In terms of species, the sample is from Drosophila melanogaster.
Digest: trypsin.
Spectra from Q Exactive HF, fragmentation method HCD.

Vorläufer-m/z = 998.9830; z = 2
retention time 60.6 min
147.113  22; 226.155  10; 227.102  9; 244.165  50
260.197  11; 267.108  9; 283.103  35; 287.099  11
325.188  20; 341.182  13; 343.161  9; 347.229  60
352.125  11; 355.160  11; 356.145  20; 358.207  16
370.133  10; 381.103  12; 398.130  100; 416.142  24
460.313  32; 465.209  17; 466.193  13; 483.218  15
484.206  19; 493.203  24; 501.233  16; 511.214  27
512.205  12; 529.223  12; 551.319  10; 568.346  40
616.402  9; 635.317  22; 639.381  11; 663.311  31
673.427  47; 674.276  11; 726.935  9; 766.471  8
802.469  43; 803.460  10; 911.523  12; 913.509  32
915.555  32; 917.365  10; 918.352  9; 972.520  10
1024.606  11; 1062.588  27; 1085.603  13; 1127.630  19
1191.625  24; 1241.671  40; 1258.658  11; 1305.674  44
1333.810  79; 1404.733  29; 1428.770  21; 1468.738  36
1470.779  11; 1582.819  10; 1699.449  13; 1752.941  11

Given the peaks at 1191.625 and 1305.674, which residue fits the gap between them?
Subtraction gives 114.049, which matches the residue mass of asparagine (N) (114.043).

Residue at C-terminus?
Lysine, written K.

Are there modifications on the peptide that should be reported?
Yes, it has oxidation on M9.

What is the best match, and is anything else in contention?
EGNDLYNEM(+15.99)IEGGVISLK (very strong, 99%)

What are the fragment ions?
147.113 -> y1; 260.197 -> y2; 347.229 -> y3; 460.313 -> y4; 616.402 -> y6; 673.427 -> y7; 802.469 -> y8; 915.555 -> y9; 1062.588 -> y10; 1191.625 -> y11; 1305.674 -> y12; 1468.738 -> y13; 416.142 -> b4; 529.223 -> b5; 1127.630 -> y11-CH4SO; 1241.671 -> y12-CH4SO; 1404.733 -> y13-CH4SO; 283.103 -> b3-H2O; 398.130 -> b4-H2O; 511.214 -> b5-H2O; 674.276 -> b6-H2O; 917.365 -> b8-H2O; 918.352 -> b8-NH3; 501.233 -> a5; 287.099 -> int. GND; 343.161 -> int. NDL

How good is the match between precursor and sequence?
Compared with the calculated m/z (998.9802), the error amounts to +2.8 ppm.

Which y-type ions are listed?
y1, y2, y3, y4, y6, y7, y8, y9, y10, y11, y12 and y13.

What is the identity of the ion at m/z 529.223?
The signal at m/z 529.223 corresponds to b5, namely the first 5 residues (EGNDL), charge 1+.